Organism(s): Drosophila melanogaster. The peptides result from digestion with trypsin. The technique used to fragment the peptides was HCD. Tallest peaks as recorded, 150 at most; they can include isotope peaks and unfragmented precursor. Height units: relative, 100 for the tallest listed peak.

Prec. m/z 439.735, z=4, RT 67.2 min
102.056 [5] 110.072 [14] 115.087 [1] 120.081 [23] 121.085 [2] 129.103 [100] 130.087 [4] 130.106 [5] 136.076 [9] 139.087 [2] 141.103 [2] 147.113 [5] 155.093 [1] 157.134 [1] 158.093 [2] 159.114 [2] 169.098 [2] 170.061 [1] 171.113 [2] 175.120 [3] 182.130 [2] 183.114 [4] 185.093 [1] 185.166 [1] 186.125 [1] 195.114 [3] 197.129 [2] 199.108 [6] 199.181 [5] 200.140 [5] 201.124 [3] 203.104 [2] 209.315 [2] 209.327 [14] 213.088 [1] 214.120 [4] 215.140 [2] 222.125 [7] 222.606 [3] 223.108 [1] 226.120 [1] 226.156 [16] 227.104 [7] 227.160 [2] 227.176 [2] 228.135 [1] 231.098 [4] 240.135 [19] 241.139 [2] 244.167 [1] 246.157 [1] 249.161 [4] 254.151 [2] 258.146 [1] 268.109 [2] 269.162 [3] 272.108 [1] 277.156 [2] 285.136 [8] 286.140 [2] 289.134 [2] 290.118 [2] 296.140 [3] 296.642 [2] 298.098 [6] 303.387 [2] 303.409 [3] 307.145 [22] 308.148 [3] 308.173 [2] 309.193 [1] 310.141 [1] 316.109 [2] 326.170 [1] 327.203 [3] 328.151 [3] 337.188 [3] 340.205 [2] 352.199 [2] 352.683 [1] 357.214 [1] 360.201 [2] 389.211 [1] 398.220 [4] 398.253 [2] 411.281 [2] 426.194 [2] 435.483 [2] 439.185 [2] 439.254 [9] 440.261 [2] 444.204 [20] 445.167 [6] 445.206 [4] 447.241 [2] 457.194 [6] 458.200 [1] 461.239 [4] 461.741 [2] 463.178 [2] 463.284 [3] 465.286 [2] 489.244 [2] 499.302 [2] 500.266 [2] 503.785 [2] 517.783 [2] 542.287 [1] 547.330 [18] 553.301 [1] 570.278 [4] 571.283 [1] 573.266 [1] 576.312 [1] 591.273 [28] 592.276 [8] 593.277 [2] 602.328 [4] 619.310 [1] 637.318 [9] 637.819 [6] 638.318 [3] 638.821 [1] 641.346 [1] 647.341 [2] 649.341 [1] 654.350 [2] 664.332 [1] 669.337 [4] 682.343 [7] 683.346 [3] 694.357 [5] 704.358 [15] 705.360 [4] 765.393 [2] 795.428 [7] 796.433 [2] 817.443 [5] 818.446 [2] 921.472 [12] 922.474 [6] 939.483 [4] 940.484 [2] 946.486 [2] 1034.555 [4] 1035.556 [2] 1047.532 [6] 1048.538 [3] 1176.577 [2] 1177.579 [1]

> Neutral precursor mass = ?
That works out to 1754.911 Da: (m/z − 1.00728) × 4.

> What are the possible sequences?
EKPKPETEIIFHC(cam)K, 99%

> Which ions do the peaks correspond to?
m/z 102.056: a1
m/z 110.072: immonium H
m/z 120.081: immonium F
m/z 121.085: immonium F 13C
m/z 129.103: y1-18
m/z 130.087: y1-17
m/z 130.106: y1-18 13C
m/z 147.113: y1
m/z 169.098: b3-18^2
m/z 222.606: y3^2
m/z 223.108: y3^2 13C
m/z 240.135: b2-18
m/z 241.139: b2-18 13C
m/z 258.146: b2
m/z 289.134: y2-18
m/z 290.118: y2-17
m/z 296.140: y4^2
m/z 296.642: y4^2 13C
m/z 307.145: y2
m/z 308.148: y2 13C
m/z 310.141: int. PET-18
m/z 327.203: a3
m/z 328.151: int. PET
m/z 337.188: b3-18
m/z 352.683: y5^2
m/z 398.220: int. IFH
m/z 426.194: y3-18
m/z 444.204: y3
m/z 445.167: int. FHC(cam)
m/z 445.206: y3 13C
m/z 457.194: int. PETE
m/z 458.200: int. PETE 13C
m/z 461.239: b8-18^2
m/z 461.741: b8-18^2 13C
m/z 465.286: b4-18
m/z 500.266: y12^3
m/z 517.783: b9-18^2
m/z 553.301: int. PKPET
m/z 570.278: int. PETEI
m/z 571.283: int. PETEI 13C
m/z 573.266: y4-18
m/z 591.273: y4
m/z 592.276: y4 13C
m/z 593.277: y4 13C2
m/z 637.318: y10^2
m/z 637.819: y10^2 13C
m/z 638.318: y10^2 13C2
m/z 638.821: y10^2 13C3
m/z 682.343: int. PKPETE
m/z 683.346: int. PKPETE 13C
m/z 704.358: y5
m/z 705.360: y5 13C
m/z 817.443: y6
m/z 818.446: y6 13C
m/z 921.472: b8-18
m/z 922.474: b8-18 13C
m/z 939.483: b8
m/z 940.484: b8 13C
m/z 946.486: y7
m/z 1034.555: b9-18
m/z 1035.556: b9-18 13C
m/z 1047.532: y8
m/z 1048.538: y8 13C
m/z 1176.577: y9
m/z 1177.579: y9 13C

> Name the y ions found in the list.
y1, y2, y3, y4, y5, y6, y7, y8, y9, y10 and y12.

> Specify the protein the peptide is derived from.
Uncharacterized protein, isoform C (BcDNA:RE30346, Q9VCD9), residues 103 to 116.

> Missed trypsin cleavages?
Zero.